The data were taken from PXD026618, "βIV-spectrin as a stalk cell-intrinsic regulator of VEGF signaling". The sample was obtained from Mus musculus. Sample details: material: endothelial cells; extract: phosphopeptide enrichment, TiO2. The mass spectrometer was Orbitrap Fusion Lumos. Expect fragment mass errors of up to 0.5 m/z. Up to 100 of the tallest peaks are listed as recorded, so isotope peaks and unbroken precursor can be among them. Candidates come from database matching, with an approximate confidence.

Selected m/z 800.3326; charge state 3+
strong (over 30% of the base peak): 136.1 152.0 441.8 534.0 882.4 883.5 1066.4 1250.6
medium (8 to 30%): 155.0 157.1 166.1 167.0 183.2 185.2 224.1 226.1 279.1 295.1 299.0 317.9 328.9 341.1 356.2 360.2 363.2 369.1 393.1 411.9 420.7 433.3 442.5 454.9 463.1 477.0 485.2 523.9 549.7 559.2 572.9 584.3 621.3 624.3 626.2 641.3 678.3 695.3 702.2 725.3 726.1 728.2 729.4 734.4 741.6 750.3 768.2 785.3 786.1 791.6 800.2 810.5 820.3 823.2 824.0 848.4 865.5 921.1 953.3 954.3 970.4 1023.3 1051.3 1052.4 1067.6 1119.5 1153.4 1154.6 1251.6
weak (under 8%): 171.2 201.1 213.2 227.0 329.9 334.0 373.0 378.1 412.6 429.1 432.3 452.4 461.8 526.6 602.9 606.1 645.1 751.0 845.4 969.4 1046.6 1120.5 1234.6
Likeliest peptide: SRS[Phospho]PS[Phospho]PS[Phospho]PLPSPSPGSGPSAGPR
Match probability: 55%
Competing matches: S[Phospho]RS[Phospho]PS[Phospho]PSPLPSPSPGSGPSAGPR, 20%; S[Phospho]RSPS[Phospho]PS[Phospho]PLPSPSPGSGPSAGPR, 15%; S[Phospho]RS[Phospho]PSPS[Phospho]PLPSPSPGSGPSAGPR, 10%
The peaks do not settle the modification site.
Precursor neutral mass: 2397.976 Da
Annotation under the best match: [(157.1, "b3-H3PO4 2+ or y1-H2O"), (393.1, "b3-H2O or y9 2+"), (441.8, "y10 2+"), (485.2, "y11 2+"), (534.0, "y12 2+"), (584.3, "y6"), (641.3, "y7"), (728.2, "y8"), (729.4, "y8 M+1"), (750.3, "b13-H2O 2+"), (785.3, "y9"), (786.1, "y9 M+1"), (882.4, "y10"), (883.5, "y10 M+1"), (921.1, "b7-H2O"), (969.4, "y11"), (1051.3, "b9-H3PO4"), (1052.4, "b9-H3PO4 M+1"), (1066.4, "y12"), (1067.6, "y12 M+1"), (1153.4, "y13"), (1250.6, "y14"), (1251.6, "y14 M+1")]